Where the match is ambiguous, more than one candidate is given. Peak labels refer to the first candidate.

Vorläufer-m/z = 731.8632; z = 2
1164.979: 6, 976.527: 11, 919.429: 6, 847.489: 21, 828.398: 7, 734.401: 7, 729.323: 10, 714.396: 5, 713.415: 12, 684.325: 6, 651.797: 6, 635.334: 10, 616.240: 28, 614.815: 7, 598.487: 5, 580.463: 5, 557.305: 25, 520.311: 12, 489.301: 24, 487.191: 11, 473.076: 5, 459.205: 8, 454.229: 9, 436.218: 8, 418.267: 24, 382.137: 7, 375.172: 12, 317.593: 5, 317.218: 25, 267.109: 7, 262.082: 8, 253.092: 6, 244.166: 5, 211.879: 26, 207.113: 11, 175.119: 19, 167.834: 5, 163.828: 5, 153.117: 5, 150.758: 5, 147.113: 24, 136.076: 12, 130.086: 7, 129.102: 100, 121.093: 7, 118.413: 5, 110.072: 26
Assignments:
y1 +K	147.113
y5	520.311
y6 +D	635.334
y7 +V	734.401
y8 +L	847.489
y9 +E	976.527
y10(2+) +H	557.305
y11(2+) +D	614.815
b4	487.191
b5 +E	616.240
b6 +L	729.323
b7 +V	828.398
y1-18	129.102
y1-17	130.086
a2	207.113
DHE internal	382.137
H immonium	110.072
Y immonium	136.076
Call: AYDHELVDSSAKK
Confidence in the match: 0.99
PTMs: none | Calculated monoisotopic mass: 1461.7100 Da | Precursor error: +1.3 ppm | Explained intensity: 55% | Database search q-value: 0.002 | Precursor neutral mass: 1461.712 Da

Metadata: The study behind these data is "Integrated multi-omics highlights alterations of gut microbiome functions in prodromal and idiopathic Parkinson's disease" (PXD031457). Conditions of this sample: organism: human gut metagenome; material: feces; clinical group: idiopathic REM sleep behaviour disorder. Protein digestion was performed with trypsin. Data acquired on Q Exactive HF.